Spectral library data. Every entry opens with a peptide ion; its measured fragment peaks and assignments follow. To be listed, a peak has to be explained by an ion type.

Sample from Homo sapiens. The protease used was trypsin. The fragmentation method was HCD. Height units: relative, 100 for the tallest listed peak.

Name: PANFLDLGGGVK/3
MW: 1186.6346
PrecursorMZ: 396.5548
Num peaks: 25
120.082 65 F immonium
129.103 62 y1-H2O
130.087 52 y1-NH3
141.103 22 a2
147.113 66 y1
169.098 35 b2
172.073 5 internal-GGG
201.124 28 internal-LD-CO
229.119 6 internal-LD
234.124 17 internal-NF-CO
246.183 12 y2
262.119 5 internal-NF
271.142 11 internal-GGGV
283.141 100 b3
303.203 15 y3
360.226 24 y4
402.215 53 a4
413.184 18 b4-NH3
417.247 91 y5
430.210 43 b4
530.329 31 y6
543.294 5 b5
627.344 11 y7-H2O
645.359 42 y7
658.319 19 b6
Confidence: 0.99